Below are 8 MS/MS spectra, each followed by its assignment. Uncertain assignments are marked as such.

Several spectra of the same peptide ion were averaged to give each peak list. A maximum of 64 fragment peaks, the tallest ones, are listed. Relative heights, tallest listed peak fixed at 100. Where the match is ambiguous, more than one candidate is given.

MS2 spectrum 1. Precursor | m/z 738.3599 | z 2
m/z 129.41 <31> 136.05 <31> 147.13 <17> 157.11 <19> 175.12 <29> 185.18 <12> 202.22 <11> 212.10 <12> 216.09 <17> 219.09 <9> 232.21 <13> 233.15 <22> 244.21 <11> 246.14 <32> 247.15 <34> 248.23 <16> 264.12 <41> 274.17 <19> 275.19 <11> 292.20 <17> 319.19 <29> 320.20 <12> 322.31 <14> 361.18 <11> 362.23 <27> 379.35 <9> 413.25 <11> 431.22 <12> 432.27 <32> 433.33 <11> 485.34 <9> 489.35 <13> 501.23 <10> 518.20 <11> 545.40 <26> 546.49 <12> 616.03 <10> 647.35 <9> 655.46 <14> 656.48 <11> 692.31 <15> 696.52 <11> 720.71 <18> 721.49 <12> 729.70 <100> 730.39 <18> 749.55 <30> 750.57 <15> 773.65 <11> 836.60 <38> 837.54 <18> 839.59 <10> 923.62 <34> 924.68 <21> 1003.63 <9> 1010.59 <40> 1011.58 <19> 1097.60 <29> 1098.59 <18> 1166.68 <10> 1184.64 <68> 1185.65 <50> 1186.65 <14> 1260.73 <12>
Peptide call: QYSSSSSGFIISGR
ID confidence: 99%
Annotation:
136.05,imm Y
157.11,y1-H2O
175.12,y1
232.21,y2
264.12,a2
274.17,b2-H2O
292.20,b2
319.19,y3
361.18,b3-H2O
362.23,b3-NH3
379.35,b3
432.27,y4
433.33,y4 M+1
545.40,y5
546.49,y5 M+1
692.31,y6
729.70,p-H2O^2+
749.55,y7
750.57,y7 M+1
836.60,y8
837.54,y8 M+1
923.62,y9
924.68,y9 M+1
1010.59,y10
1011.58,y10 M+1
1097.60,y11
1098.59,y11 M+1
1166.68,y12-H2O
1184.64,y12
1185.65,y12 M+1

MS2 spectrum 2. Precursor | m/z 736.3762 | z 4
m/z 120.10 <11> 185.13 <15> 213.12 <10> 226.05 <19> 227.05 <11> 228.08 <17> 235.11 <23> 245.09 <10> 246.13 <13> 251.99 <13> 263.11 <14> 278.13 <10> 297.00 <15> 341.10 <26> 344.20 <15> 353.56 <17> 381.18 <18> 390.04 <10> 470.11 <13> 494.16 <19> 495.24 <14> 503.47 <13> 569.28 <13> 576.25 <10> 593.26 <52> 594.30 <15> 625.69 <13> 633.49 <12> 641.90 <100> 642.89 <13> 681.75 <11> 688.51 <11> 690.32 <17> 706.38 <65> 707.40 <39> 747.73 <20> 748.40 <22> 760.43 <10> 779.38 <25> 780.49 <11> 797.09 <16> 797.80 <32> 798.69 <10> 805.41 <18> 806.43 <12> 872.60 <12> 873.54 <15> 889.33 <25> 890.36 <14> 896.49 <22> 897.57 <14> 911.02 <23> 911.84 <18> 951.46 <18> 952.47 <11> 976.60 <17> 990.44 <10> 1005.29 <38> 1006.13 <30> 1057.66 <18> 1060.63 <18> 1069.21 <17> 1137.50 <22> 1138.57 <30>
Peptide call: NHELVLVQGMN(+0.98)LVDEIWGDARPNPPK
ID confidence: 75%
Could also be: NHELVLVQ(+0.98)GMNLVDEIWGDARPNPPK, 20%
Positional isomers that this scan does not fully resolve.
Annotation (best match):
228.08,y4^2+
251.99,b2
341.10,y3
381.18,b3
494.16,b4
576.25,b5-NH3
593.26,b5
594.30,b5 M+1
690.32,y6-H2O or y12^2+
706.38,b6
747.73,y13^2+
779.38,y7
780.49,y7 M+1
797.80,y14^2+ or b21^3+
805.41,b7
806.43,b7 M+1
951.46,y9
952.47,y9 M+1
990.44,b9
1005.29,y18^2+
1137.50,y10

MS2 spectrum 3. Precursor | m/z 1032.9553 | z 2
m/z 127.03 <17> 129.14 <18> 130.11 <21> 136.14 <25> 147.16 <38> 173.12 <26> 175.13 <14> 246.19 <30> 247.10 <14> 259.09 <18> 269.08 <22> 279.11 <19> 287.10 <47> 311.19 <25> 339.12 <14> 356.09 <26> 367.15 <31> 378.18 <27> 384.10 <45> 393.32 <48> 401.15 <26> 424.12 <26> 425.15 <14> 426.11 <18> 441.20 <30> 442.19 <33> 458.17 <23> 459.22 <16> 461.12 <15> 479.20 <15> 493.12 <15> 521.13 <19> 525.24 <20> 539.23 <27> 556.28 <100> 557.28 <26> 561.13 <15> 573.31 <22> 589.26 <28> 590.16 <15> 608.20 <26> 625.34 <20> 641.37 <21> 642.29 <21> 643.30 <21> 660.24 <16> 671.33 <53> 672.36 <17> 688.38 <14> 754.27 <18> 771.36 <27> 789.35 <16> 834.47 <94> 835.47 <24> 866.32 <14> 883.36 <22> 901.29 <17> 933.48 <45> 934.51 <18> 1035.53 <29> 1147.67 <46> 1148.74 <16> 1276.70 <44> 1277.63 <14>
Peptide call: N(+0.98)GNNGDSEEITVYDYFVK
ID confidence: 95%
Annotation:
129.14,y1-H2O
130.11,y1-NH3
136.14,imm Y
147.16,y1
173.12,b2
246.19,y2
259.09,a3
269.08,b3-H2O
287.10,b3
384.10,b4-NH3
393.32,y3
401.15,b4
441.20,b5-NH3
458.17,b5
556.28,y4
557.28,y4 M+1
573.31,b6
642.29,b7-H2O
660.24,b7
671.33,y5
672.36,y5 M+1
771.36,b8-H2O
789.35,b8
834.47,y6
835.47,y6 M+1
901.29,b9-NH3
933.48,y7
934.51,y7 M+1
1147.67,y9
1148.74,y9 M+1
1276.70,y10
1277.63,y10 M+1

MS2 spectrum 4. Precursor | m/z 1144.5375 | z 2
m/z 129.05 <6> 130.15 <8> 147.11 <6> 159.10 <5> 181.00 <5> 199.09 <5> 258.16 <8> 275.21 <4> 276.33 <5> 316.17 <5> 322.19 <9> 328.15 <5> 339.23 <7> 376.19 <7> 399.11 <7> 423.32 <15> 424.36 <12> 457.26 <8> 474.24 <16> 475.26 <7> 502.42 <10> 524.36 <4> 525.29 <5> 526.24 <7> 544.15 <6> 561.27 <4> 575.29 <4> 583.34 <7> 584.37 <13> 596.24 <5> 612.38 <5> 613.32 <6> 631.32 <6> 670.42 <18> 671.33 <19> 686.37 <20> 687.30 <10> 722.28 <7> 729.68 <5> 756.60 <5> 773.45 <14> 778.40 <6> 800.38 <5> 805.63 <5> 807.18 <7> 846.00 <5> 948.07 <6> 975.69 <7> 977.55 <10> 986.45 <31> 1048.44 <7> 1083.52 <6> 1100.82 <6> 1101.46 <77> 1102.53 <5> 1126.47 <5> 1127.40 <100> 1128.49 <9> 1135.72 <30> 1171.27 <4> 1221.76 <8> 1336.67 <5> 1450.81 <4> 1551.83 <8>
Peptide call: QPLPTEATNDEDGFSPNVTQK
ID confidence: 99%
Annotation:
129.05,y1-H2O
130.15,y1-NH3
147.11,y1
258.16,y2-NH3
275.21,y2
322.19,b3-NH3
339.23,b3
376.19,y3
457.26,y4-H2O
686.37,y6
687.30,y6 M+1
773.45,y7
975.69,y18^2+
977.55,y9
1135.72,p-H2O^2+
1221.76,y11
1336.67,y12
1450.81,y13
1551.83,y14

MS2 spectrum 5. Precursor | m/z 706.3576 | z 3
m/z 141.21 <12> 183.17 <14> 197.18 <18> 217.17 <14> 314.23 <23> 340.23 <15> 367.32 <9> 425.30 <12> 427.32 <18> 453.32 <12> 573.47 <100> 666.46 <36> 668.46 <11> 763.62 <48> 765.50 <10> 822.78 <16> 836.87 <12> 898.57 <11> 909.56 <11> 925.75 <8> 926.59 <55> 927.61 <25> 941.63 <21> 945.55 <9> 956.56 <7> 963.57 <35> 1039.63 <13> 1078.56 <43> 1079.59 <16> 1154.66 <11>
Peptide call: NVMAHLFLLDSSSEPSELK
ID confidence: 90%
Annotation:
197.18,b2-NH3
573.47,y5
666.46,b6
668.46,y18^3+
898.57,a8
909.56,b8-NH3
926.59,b8
927.61,b8 M+1
945.55,y9-H2O
963.57,y9
1039.63,b9
1078.56,y10
1079.59,y10 M+1
1154.66,b10

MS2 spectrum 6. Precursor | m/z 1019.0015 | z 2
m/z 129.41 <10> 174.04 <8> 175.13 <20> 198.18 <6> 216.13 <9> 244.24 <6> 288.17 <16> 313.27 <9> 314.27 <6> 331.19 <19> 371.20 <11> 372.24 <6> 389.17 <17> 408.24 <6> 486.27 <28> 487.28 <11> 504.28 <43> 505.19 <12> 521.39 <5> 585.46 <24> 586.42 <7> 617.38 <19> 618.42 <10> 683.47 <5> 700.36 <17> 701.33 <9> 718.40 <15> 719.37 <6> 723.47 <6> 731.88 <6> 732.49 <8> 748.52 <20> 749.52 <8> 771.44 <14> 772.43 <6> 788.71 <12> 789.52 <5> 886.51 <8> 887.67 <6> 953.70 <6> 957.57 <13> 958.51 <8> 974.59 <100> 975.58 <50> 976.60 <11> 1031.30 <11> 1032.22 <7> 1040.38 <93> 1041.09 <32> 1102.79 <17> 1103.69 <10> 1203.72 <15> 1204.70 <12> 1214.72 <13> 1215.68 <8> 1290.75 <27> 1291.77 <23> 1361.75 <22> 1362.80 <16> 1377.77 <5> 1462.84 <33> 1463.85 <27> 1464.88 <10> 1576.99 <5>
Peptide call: MNTDITASTKPEYPVVDR
ID confidence: 99%
Annotation:
175.13,y1
371.20,y3-H2O
389.17,y3
585.46,y5
586.42,y5 M+1
731.88,y13^2+
748.52,y6
749.52,y6 M+1
788.71,y14^2+
953.70,y17^2+
957.57,y8-NH3
958.51,y8-NH3 M+1
974.59,y8
975.58,y8 M+1
1102.79,y9
1103.69,y9 M+1
1203.72,y10
1204.70,y10 M+1
1290.75,y11
1291.77,y11 M+1
1361.75,y12
1362.80,y12 M+1
1462.84,y13
1463.85,y13 M+1

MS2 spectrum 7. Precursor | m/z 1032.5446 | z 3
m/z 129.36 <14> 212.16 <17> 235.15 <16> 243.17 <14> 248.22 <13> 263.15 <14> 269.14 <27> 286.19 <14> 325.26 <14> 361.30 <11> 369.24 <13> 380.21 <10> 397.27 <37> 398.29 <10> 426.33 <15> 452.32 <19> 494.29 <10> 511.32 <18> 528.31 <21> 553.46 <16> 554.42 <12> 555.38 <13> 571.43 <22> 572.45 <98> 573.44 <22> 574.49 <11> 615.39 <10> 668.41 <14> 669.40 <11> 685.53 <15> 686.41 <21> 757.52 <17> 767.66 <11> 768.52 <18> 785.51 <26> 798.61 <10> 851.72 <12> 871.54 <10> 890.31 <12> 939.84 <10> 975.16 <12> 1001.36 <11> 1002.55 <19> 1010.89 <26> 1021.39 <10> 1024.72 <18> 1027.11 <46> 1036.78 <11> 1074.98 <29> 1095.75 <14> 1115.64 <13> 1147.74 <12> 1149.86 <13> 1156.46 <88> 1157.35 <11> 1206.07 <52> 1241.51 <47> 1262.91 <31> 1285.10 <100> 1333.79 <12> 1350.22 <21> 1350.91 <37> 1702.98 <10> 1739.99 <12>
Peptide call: PGNQMSAVYQAAVAVIERDAPELLPNLTK
ID confidence: 99%
Annotation:
248.22,y2
269.14,b3
361.30,y3
369.24,a4
380.21,b4-NH3
397.27,b4
398.29,b4 M+1
511.32,b5-NH3
528.31,b5
555.38,y5-NH3
572.45,y5
573.44,y5 M+1
615.39,b6
685.53,y6
686.41,b7
768.52,b8-NH3
785.51,b8
798.61,y7
890.31,y16^2+
939.84,y17^2+
975.16,y18^2+
1001.36,b19^2+
1010.89,y19^2+
1024.72,y9
1036.78,b20^2+
1074.98,y20^2+
1095.75,y10
1149.86,b22^2+
1156.46,y21^2+
1206.07,y22^2+ or b23^2+
1241.51,y23^2+
1262.91,b24^2+
1285.10,y24^2+
1350.22,y25^2+

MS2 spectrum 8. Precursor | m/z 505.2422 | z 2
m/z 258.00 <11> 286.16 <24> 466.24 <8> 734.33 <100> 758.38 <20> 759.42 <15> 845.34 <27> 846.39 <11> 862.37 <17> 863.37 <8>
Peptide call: M(+15.99)QYPDAIR
ID confidence: 90%
Annotation:
258.00,b2-H2O
286.16,y5^2+
734.33,y6
845.34,y7-NH3
846.39,y7-NH3 M+1
862.37,y7
863.37,y7 M+1

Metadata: Sample from Zea mays. The peptide ions were fragmented by HCD. MS2 resolution: low (0.5 m/z tolerance).